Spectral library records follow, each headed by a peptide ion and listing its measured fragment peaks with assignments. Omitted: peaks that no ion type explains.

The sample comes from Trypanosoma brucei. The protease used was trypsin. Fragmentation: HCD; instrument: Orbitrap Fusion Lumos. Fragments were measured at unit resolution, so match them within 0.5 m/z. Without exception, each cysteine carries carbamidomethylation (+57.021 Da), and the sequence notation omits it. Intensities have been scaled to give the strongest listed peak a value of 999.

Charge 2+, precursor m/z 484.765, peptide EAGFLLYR
120.21  999 (imm. F), 564.42  802 (y4)
451.29  725 (y3), 338.25  510 (y2)
768.51  450 (y6), 175.15  360 (y1)
173.15  301 (a2), 183.19  290 (b2-18)
565.39  244 (y4+i), 258.18  229 (b3)
769.49  226 (y6+i), 230.16  198 (a3)
321.18  190 (y2-17), 387.20  185 (b4-18)
452.31  174 (y3+i), 711.45  117 (y5)
158.14  108 (y1-17), 136.18  97 (imm. Y)
Match probability: 99%